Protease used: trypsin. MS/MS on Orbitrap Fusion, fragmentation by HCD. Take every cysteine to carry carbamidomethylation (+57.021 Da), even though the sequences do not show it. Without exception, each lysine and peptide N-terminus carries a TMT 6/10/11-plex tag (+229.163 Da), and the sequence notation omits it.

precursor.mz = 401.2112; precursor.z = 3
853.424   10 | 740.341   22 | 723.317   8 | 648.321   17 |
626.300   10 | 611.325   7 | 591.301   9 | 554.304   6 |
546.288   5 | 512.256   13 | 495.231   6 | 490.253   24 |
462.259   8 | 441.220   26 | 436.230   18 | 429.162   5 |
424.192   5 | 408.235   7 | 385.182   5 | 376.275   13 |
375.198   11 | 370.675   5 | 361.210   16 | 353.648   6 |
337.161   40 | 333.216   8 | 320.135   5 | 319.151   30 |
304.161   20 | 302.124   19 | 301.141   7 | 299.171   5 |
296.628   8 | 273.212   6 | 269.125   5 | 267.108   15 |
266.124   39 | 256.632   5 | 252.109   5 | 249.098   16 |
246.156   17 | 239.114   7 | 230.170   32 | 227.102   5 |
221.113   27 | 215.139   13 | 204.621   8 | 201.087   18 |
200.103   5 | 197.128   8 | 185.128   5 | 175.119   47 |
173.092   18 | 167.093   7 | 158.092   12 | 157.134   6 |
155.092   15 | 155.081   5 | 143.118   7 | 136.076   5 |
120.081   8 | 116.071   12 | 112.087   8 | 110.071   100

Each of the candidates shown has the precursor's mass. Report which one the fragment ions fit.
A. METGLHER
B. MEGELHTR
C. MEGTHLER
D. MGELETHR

Option A, METGLHER.

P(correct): 0.99
Matched peaks:
110.071	immonium H
112.087	immonium R-17
158.092	y(1)-17
175.119	y(1)
221.113	y(3)^2
230.170	whole tag
304.161	y(2)
333.216	a(1)
361.210	b(1)
424.192	y(3)-17
441.220	y(3)
462.259	a(2)
490.253	b(2)
554.304	y(4)
591.301	b(3)
611.325	y(5)
648.321	b(4)